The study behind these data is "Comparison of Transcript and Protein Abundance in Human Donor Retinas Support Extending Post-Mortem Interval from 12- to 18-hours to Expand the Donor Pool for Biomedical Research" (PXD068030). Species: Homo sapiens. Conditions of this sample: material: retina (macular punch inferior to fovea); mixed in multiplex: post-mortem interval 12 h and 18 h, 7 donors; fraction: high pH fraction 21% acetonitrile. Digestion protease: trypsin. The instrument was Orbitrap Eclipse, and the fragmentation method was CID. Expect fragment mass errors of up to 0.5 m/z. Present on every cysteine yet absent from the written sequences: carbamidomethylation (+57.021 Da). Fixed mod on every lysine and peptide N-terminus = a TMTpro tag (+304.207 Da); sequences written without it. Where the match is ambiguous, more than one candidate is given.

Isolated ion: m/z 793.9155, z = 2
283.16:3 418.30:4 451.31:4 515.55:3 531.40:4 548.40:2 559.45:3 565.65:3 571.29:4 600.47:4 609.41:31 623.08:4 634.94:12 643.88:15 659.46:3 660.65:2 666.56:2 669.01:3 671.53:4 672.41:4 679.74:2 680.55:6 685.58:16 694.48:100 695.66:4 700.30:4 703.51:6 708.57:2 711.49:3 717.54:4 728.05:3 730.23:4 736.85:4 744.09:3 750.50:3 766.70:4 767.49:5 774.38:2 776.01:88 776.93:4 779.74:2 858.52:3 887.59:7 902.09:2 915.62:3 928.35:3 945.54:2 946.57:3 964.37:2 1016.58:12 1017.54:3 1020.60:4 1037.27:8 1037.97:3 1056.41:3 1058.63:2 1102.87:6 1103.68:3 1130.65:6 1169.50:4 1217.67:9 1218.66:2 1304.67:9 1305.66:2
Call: IIQDLENSSTY
Posterior probability: 0.90
Molecular formula: C63[13C]7H112N14[15N]2O25
Bonds covered: 9 of 10
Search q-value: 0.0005
Protein match: E3 ubiquitin-protein ligase TRIM36 (TRIM36, Q9NQ86)
Position in protein: 474-484
Protein's organism: Homo sapiens
Termini: one end was not made by the enzyme
Order taken from the database: T10-Y11
Fragment matches: 1016.58 (b6); 1217.67 (b8); 1304.67 (b9); 887.59 (b5); 1130.65 (b7); 571.29 (y5); 700.30 (y6); 418.30 (b1); 531.40 (b2); 1169.50 (y10); 928.35 (y8); 659.46 (b3); 1017.54 (b6 isotope); 283.16 (y2); 1056.41 (y9); 1218.66 (b8 isotope); 774.38 (b4); 1305.66 (b9 isotope)